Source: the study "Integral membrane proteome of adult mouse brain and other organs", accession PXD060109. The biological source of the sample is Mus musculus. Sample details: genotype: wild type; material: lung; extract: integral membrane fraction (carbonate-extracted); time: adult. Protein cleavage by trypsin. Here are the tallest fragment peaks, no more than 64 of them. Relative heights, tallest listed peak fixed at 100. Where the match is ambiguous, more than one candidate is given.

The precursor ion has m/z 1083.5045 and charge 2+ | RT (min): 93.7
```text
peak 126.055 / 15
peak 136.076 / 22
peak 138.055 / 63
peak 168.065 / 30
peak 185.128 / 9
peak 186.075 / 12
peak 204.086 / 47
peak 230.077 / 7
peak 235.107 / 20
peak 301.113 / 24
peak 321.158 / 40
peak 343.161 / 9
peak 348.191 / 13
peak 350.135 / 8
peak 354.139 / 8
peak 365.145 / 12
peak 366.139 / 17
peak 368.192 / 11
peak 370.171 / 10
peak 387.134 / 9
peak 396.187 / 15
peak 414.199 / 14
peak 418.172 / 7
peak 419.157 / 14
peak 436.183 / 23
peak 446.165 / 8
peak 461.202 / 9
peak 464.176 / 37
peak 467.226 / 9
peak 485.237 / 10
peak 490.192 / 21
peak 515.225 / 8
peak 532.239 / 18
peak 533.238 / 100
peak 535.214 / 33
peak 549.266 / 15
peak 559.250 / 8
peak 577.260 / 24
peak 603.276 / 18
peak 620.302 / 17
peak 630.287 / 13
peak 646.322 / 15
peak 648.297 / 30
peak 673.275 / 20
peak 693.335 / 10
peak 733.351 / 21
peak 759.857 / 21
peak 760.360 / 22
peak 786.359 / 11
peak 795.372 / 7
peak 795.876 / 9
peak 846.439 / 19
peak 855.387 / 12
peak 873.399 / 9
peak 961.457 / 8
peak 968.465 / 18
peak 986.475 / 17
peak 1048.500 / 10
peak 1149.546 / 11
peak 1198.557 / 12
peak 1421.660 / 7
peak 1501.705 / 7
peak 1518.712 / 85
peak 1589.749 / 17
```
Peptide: GGDYALAPGSQTSDLSLPDC[+71.0371]K (0.75); else something unlisted (0.25)
Matched peaks: 321.158 is y2+ | 436.183 is y3+ | 533.238 is y4+ | 646.322 is y5+ | 733.351 is y6+ | 846.439 is y7+ | 961.457 is y8+ | 1048.500 is y9+ | 1149.546 is y10+ | 1421.660 is y13+ | 1518.712 is y14+ | 759.857 is y14++ | 1589.749 is y15+ | 795.372 is y15++ | 230.077 is b3+ | 464.176 is b5+ | 577.260 is b6+ | 648.297 is b7+ | 418.172 is y3-H2O+ | 419.157 is y3-NH3+ | 515.225 is y4-H2O+ | 786.359 is y15-H2O++ | 446.165 is b5-H2O+ | 559.250 is b6-H2O+ | 630.287 is b7-H2O+ | 549.266 is a6+ | 620.302 is a7+ | 185.128 is int(AL) | 235.107 is int(YA) | 348.191 is int(YAL) | 350.135 is int(DYA) | 370.171 is int(PGSQ) | 387.134 is int(PDC[+71.0371]) | 136.076 is immonium Y | 760.360 is y14++ isotope | 795.876 is y15++ isotope